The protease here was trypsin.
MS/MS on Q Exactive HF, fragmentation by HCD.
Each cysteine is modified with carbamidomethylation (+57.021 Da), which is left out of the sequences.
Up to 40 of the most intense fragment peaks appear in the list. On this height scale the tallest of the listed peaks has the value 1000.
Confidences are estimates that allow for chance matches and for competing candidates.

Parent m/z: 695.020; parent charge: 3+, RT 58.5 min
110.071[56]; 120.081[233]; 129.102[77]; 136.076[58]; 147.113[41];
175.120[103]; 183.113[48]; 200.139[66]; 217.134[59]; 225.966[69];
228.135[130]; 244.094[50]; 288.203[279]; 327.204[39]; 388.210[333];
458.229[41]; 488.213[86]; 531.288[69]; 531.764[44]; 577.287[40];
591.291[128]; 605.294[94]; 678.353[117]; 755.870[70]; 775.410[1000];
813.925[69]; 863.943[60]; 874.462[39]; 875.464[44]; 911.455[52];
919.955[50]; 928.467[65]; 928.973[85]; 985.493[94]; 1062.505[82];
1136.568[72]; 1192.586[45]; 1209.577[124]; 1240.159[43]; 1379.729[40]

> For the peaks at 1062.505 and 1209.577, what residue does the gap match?
The difference is 147.072, which corresponds to phenylalanine (F), residue mass 147.068.

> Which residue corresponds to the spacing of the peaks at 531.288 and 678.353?
The spacing of 147.065 matches phenylalanine (F), whose residue mass is 147.068.

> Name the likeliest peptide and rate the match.
INETFVDKDFVPFQDIR
Confidence in the match: 99%

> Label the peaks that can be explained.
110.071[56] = unknown; 120.081[233] = F immonium; 129.102[77] = unknown; 136.076[58] = unknown; 147.113[41] = unknown;
175.120[103] = y1; 183.113[48] = unknown; 200.139[66] = a2; 217.134[59] = unknown; 225.966[69] = unknown;
228.135[130] = b2; 244.094[50] = internal NE; 288.203[279] = y2; 327.204[39] = unknown; 388.210[333] = y6 2+;
458.229[41] = b4; 488.213[86] = internal PFQD; 531.288[69] = y4; 531.764[44] = b9 2+; 577.287[40] = unknown;
591.291[128] = unknown; 605.294[94] = b5; 678.353[117] = y5; 755.870[70] = unknown; 775.410[1000] = y6;
813.925[69] = unknown; 863.943[60] = y14 2+; 874.462[39] = y7; 875.464[44] = y7 isotope; 911.455[52] = unknown;
919.955[50] = y15-NH3 2+; 928.467[65] = y15 2+; 928.973[85] = y15 2+ isotope; 985.493[94] = y16 2+; 1062.505[82] = b9;
1136.568[72] = y9; 1192.586[45] = unknown; 1209.577[124] = b10; 1240.159[43] = unknown; 1379.729[40] = unknown

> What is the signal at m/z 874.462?
The peak at m/z 874.462 belongs to y7, i.e. the last 7 residues (VPFQDIR), charge 1+.